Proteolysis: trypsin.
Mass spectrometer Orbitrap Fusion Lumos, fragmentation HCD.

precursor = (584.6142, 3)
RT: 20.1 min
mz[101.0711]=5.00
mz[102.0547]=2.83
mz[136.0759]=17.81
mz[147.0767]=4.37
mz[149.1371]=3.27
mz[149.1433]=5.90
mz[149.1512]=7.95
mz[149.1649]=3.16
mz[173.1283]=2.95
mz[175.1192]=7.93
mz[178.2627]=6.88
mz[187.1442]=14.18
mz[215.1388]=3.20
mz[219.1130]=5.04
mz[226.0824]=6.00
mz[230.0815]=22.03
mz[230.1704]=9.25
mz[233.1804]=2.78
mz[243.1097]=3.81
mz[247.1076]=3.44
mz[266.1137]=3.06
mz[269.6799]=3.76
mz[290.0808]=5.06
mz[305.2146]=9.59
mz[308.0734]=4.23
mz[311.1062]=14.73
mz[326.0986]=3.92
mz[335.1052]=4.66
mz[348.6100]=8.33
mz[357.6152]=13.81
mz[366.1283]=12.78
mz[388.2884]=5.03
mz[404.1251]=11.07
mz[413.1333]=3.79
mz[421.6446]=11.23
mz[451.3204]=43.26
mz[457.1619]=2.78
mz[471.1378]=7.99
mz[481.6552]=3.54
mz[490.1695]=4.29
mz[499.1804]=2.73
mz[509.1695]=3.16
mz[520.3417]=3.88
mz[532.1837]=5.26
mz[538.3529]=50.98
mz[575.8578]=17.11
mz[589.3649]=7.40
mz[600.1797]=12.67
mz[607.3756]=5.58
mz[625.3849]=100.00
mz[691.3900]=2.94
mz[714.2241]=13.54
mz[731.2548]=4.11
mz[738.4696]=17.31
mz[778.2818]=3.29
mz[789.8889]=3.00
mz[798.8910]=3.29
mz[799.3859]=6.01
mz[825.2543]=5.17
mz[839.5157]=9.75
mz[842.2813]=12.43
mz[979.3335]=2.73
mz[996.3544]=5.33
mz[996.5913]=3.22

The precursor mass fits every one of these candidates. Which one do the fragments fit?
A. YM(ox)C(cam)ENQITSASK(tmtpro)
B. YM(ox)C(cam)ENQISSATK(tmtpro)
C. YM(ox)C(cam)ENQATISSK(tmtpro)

Option C: YM(ox)C(cam)ENQATISSK(tmtpro). Counting the matched b and y ions gives 8 for A, 6 for B and 11 for C.

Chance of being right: 0.99
Labelled peaks: 101.0711 [immonium Q]; 102.0547 [immonium E]; 136.0759 [immonium Y]; 187.1442 [int TI-CO]; 215.1388 [int TI]; 243.1097 [int NQ]; 247.1076 [b2-CH4SO]; 269.6799 [y2 2+]; 290.0808 [int C(cam)E]; 305.2146 [cleaved tag]; 308.0734 [int M(ox)C(cam)]; 311.1062 [b2]; 404.1251 [int C(cam)EN]; 451.3204 [y1]; 471.1378 [b3]; 520.3417 [y2-H2O]; 532.1837 [int C(cam)ENQ]; 538.3529 [y2]; 600.1797 [b4]; 607.3756 [y3-H2O]; 625.3849 [y3]; 714.2241 [b5]; 738.4696 [y4]; 778.2818 [b6-CH4SO]; 825.2543 [b6-NH3]; 839.5157 [y5]; 842.2813 [b6]; 996.3544 [b8-H2O]